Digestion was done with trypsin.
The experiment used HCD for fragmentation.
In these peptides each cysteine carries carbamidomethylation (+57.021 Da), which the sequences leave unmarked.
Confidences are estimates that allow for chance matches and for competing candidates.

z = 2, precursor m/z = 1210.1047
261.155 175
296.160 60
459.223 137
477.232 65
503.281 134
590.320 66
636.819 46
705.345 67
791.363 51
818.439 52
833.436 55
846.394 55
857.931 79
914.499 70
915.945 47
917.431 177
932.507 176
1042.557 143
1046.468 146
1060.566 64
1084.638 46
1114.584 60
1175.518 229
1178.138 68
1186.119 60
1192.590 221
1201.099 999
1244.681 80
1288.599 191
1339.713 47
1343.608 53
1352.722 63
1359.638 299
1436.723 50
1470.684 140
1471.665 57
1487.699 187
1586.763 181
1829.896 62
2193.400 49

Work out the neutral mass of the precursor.
The value is 2418.195 Da, the product of (m/z − 1.00728) and 2.

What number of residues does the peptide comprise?
Number of residues: 21.

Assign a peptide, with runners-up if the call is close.
(ac)-LASYLDKVQALEEANNDLENK (secure)

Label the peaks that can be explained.
y2 (261.155), b3-H2O (296.160), b4-H2O (459.223), b4 (477.232), y4 (503.281), b5 (590.320), b6 (705.345), b7 (833.436), y7 (846.394), y15²⁺ (857.931), b8-H2O (914.499), y8 (917.431), b8 (932.507), b9-H2O (1042.557), y9 (1046.468), b9 (1060.566), b10-NH3 (1114.584), y10 (1175.518), prec-H2O²⁺ (1201.099), b11 (1244.681), y11 (1288.599), y12 (1359.638), y13-NH3 (1470.684), y13 (1487.699), y14 (1586.763), y16 (1829.896)

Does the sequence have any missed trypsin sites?
1, C-terminal to K7.

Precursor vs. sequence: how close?
m/z calculated: 1210.1030. Resulting error: +1.4 ppm.

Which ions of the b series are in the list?
b4, b5, b6, b7, b8, b9 and b11.

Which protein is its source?
Keratin, type I cytoskeletal 9 (KRT9, P35527), residues 164 to 184.